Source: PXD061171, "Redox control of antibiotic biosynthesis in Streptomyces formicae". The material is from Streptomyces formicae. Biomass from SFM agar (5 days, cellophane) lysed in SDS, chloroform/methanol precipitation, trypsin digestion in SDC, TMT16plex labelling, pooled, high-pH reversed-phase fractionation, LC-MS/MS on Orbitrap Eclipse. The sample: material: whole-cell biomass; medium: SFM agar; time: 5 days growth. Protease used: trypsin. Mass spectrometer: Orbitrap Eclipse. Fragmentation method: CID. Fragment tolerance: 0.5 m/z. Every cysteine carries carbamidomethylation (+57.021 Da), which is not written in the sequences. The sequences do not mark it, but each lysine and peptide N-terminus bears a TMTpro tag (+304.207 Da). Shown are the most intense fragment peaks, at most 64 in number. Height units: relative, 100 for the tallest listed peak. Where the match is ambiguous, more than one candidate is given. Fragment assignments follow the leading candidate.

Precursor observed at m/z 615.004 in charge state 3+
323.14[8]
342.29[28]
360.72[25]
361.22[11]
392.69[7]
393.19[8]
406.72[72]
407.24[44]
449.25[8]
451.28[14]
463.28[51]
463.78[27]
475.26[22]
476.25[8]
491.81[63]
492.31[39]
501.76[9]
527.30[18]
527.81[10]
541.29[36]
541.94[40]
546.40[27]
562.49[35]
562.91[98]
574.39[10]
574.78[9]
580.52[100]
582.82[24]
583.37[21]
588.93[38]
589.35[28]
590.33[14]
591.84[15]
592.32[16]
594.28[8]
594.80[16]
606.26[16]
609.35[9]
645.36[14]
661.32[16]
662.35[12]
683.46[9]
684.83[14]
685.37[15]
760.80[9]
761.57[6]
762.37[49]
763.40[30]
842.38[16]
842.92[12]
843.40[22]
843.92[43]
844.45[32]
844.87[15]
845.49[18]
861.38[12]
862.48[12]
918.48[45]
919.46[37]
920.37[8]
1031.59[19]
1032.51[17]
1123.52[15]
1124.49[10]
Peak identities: y4 = 475.26, y5 +D = 590.33, y6 +A = 661.32, y7 +T = 762.37, y8 +V = 861.38, y9 +G = 918.48, y10 +L = 1031.59, b3 +AVA = 546.40, b4 +H = 683.46, b4²⁺ = 342.29, b5²⁺ +E = 406.72, b6²⁺ +L = 463.28, b7²⁺ +G = 491.81, b8²⁺ +V = 541.29, b9²⁺ +T = 592.32, b9-H2O²⁺ = 582.82, y13²⁺ or b11²⁺ = 684.83, y4 M+1 = 476.25, y7 M+1 = 763.40
Candidate: AVAHELGVTADSVNR, secure
Molecular formula: C72[13C]7H132N22[15N]2O26
Share of listed intensity explained: 36%
Bonds covered: 9 of 14
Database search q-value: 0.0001
Protein match: Putative terminal protein (KY5_0003, A0A291Q087)
Organism: Streptomyces formicae
Order not fixed by the main ion series: A1-A3, S12-R15